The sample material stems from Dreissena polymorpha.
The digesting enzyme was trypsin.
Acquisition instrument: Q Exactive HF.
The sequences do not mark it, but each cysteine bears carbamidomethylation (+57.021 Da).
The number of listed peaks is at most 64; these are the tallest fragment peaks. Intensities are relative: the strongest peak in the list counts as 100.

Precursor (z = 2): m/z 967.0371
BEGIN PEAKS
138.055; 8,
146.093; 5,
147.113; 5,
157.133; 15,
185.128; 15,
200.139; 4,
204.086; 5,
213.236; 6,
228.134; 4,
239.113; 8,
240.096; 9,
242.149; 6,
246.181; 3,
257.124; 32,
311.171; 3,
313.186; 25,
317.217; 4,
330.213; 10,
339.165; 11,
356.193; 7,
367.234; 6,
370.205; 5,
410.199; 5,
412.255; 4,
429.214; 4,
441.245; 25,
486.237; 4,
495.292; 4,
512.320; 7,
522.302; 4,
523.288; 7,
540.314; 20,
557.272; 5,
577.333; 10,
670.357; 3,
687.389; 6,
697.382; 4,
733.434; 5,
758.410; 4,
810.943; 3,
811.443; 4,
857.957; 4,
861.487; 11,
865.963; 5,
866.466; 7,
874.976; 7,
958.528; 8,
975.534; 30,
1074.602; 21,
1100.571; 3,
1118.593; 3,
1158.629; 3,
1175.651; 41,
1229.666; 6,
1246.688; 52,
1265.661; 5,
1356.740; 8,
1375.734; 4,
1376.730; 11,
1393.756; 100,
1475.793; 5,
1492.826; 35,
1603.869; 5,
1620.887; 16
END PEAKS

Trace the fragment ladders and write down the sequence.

The precursor has m/z 967.0371 and charge 2+, which gives a neutral mass of 1932.060 Da.

From the C-terminus, the y series, with water plus one proton (19.018) as its origin:
y1 147.113: +128.095 = K
y2 246.181: +99.068 = V
y3 317.217: +71.036 = A
y5 577.333: +260.116 = a gap consistent with L/I + M(+15.99), or P + Y
y6 733.434: +156.101 = R
y(n) 861.487: +128.053 = a gap consistent with Q, or A + G
y(n) 975.534: +114.047 = N
y(n) 1074.602: +99.068 = V
y(n) 1175.651: +101.049 = T
y(n) 1246.688: +71.037 = A
y(n) 1393.756: +147.068 = F
y(n) 1492.826: +99.070 = V
y(n) 1620.887: +128.061 = Q
Between the last y ion and the whole peptide (MH+): 312.18 = unidentified residues

Take a proton (1.007) as the start and read the b series from the N-terminus:
b2 185.128: +184.121 = a gap consistent with A + L/I
b3 313.186: +128.058 = Q
b4 441.245: +128.059 = Q
b5 540.314: +99.069 = V
b(n) 958.528: +418.214 = unidentified residues
b(n) 1356.740: +398.212 = unidentified residues

What the steps support is (184.121 Da)QQVFATVN(128.053 Da)R(260.116 Da)AVK; they leave the rest open.

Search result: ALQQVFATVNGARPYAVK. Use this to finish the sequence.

AL weighs 184.121, for the gap of 184.121.
GA weighs 128.059, for the gap of 128.053.
PY weighs 260.116, for the gap of 260.116.
Total: 1932.058 Da calculated, 1932.060 Da from the precursor.

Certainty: secure, 99%
Interpreted peaks:
m/z 147.113: y1
m/z 157.133: a2
m/z 185.128: b2
m/z 200.139: internal QV-CO
m/z 228.134: internal QV
m/z 242.149: internal LQ
m/z 246.181: y2
m/z 257.124: internal QQ
m/z 313.186: b3
m/z 317.217: y3
m/z 356.193: internal QQV
m/z 370.205: internal LQQ
m/z 441.245: b4
m/z 512.320: a5
m/z 522.302: b5-H2O
m/z 523.288: b5-NH3
m/z 540.314: b5
m/z 577.333: y5
m/z 670.357: b6-NH3
m/z 697.382: y13++
m/z 733.434: y6
m/z 810.943: y15++
m/z 811.443: y15++ M+1
m/z 861.487: y8
m/z 865.963: y16-H2O++
m/z 866.466: y16-NH3++
m/z 874.976: y16++
m/z 958.528: b9
m/z 975.534: y9
m/z 1074.602: y10
m/z 1158.629: y11-NH3
m/z 1175.651: y11
m/z 1229.666: y12-NH3
m/z 1246.688: y12
m/z 1356.740: b13
m/z 1375.734: y13-H2O
m/z 1376.730: y13-NH3
m/z 1393.756: y13
m/z 1475.793: y14-NH3
m/z 1492.826: y14
m/z 1603.869: y15-NH3
m/z 1620.887: y15